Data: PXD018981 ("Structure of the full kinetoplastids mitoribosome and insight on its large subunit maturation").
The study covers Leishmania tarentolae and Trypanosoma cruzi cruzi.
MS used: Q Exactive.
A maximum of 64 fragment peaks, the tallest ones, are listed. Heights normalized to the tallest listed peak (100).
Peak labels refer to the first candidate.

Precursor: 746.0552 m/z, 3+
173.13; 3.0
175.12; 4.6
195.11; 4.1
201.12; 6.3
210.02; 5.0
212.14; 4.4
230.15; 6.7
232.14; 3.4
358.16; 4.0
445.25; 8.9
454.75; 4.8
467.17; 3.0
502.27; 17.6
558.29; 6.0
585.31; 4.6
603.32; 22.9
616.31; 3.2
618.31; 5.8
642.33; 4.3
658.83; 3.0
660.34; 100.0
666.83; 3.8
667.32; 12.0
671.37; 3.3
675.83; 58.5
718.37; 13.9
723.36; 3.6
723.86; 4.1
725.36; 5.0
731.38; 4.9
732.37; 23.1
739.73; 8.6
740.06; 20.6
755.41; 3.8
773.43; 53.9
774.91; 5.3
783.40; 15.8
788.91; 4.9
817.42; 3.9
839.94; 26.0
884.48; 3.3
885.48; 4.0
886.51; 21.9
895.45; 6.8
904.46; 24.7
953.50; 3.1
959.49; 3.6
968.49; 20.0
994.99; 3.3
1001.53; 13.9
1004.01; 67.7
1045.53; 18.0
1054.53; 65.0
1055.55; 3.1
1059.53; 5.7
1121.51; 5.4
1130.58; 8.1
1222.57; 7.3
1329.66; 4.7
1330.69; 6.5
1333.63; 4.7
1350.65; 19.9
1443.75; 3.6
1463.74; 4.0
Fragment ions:
| m/z | ion |
|---|---|
| 175.12 | y1 +R |
| 232.14 | y2 +G |
| 445.25 | y5 +GGV |
| 502.27 | y6 +G |
| 603.32 | y7 +T |
| 660.34 | y8 +G |
| 773.43 | y9 +I |
| 886.51 | y10 +I |
| 783.40 | y16^2+ |
| 839.94 | y17^2+ +L |
| 904.46 | y18^2+ +E |
| 968.49 | y19^2+ +Q |
| 1004.01 | y20^2+ +A |
| 1054.53 | y21^2+ +T |
| 230.15 | b2 +KT |
| 558.29 | b5 +AQE |
| 671.37 | b6 +L |
| 884.48 | b8 +NV |
| 1350.65 | b12 |
| 675.83 | b12^2+ |
| 1463.74 | b13 +I |
| 732.37 | b13^2+ |
| 788.91 | b14^2+ +I |
| 817.42 | b15^2+ +G |
| 953.50 | b19^2+ |
| 585.31 | y7-H2O |
| 642.33 | y8-H2O |
| 755.41 | y9-H2O |
| 1055.55 | y12-NH3 |
| 895.45 | y18-H2O^2+ |
| 959.49 | y19-H2O^2+ |
| 994.99 | y20-H2O^2+ |
| 1045.53 | y21-H2O^2+ |
| 212.14 | b2-H2O |
| 1333.63 | b12-NH3 |
| 666.83 | b12-H2O^2+ |
| 667.32 | b12-NH3^2+ |
| 723.36 | b13-H2O^2+ |
| 723.86 | b13-NH3^2+ |
| 740.06 | p-H2O^3+ |
Best candidate: KTAQELNVS[+79.9663]LEGIIGTGGGVGR
Assignment confidence: 99%
Modified residues: phosphorylation on S9
Matched intensity: 83%
Backbone bonds with an ion: 16 of 21
Stretches of unproven order: N7-V8, S9-G12